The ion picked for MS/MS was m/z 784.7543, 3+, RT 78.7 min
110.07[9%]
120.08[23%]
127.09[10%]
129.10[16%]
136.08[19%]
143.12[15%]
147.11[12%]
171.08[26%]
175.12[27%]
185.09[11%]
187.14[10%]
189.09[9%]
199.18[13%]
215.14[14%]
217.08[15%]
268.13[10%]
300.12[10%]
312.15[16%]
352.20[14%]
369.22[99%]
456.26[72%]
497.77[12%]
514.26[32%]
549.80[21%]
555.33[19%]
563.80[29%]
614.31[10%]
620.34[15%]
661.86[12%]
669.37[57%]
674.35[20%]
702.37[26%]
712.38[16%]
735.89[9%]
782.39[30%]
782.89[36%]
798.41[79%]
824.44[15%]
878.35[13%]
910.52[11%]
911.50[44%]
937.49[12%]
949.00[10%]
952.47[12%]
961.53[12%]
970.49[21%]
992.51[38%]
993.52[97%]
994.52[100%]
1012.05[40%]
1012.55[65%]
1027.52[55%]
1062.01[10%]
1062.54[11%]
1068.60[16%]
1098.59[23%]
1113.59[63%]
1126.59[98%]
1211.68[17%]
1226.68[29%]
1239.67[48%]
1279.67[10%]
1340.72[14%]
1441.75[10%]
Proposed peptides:
#1 DTLTSRPAQGVITTLENVSPPR, probability 0.99
Molecular formula: C100H170N30O35
Precursor mass error: -1.5 ppm
Intensity explained: 73%
Backbone bonds with an ion: 16 of 21
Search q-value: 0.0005
From protein: Fibronectin (Fn1, P11276)
Protein's organism: Mus musculus
Order taken from the database: D1-T2, S5-R6, P7-Q9
Peak labels:
175.12 y1
369.22 y3
456.26 y4
555.33 y5
669.37 y6
798.41 y7
911.50 y8
1012.55 y9
1113.59 y10
1226.68 y11
961.53 y18^2
1012.05 y19^2
1068.60 y20^2
217.08 b2
674.35 b6
970.49 b9
1027.52 b10
514.26 b10^2
1126.59 b11
563.80 b11^2
1239.67 b12
620.34 b12^2
1340.72 b13
1441.75 b14
949.00 b18^2
992.51 b19^2
352.20 y3-NH3
994.52 y9-H2O
497.77 y9-H2O^2
312.15 b3-H2O
661.86 b13-H2O^2
712.38 b14-H2O^2
189.09 a2
1098.59 a11
1211.68 a12
185.09 SP internal
187.14 TL-CO internal
215.14 TL internal

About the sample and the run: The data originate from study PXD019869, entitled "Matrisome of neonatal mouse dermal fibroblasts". This one is from Mus musculus. Experimental condition: material: extracellular matrix deposited by neonatal dermal fibroblasts; genotype: wild type; extract: decellularized matrix, urea solubilized, deglycosylated, Lys-C/trypsin digest. The peptides result from digestion with trypsin. The spectra were recorded on LTQ Orbitrap Velos.